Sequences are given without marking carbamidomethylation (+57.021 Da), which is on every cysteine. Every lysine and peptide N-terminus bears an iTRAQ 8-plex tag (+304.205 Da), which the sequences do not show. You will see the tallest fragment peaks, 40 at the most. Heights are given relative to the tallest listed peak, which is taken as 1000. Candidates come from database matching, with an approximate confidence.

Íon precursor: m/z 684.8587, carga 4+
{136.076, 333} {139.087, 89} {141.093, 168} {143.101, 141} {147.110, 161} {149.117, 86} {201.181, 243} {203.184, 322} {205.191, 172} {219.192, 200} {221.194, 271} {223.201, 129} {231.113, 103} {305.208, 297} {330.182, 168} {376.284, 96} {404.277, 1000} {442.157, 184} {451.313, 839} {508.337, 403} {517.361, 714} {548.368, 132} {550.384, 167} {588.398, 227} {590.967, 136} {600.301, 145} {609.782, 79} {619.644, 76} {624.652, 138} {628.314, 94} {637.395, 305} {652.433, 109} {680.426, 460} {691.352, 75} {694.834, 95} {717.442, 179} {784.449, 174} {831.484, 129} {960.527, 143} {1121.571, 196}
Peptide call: VLAENEYGIGLPAETAESVK and a calcium ion in place of two protons (+37.947 Da), position not fixed by the fragments
Reliability: 40%
Runners-up: something unlisted (prob. 60%)
Marked peaks: 136.076 [Y immonium]; 305.208 [tag ion]; 376.284 [a1]; 404.277 [b1]; 451.313 [y1]; 517.361 [b2]; 550.384 [y2]; 588.398 [b3]; 628.314 [y9-H2O 2+]; 717.442 [b4]; 831.484 [b5]; 960.527 [b6]

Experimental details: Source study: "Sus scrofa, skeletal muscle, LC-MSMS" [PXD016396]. The sample material stems from Sus scrofa domesticus. Sample details: run type: fraction series; strain: Duroc x Landrace x Large White crossbred; material: longissimus dorsi skeletal muscle; multiplexed diets: control (1.31% lysine), lysine deficiency (0.83% lysine), lysine rescue, pooled reference; fraction: 12. The digesting enzyme was trypsin. The instrument was Orbitrap Fusion, and the fragmentation method was HCD.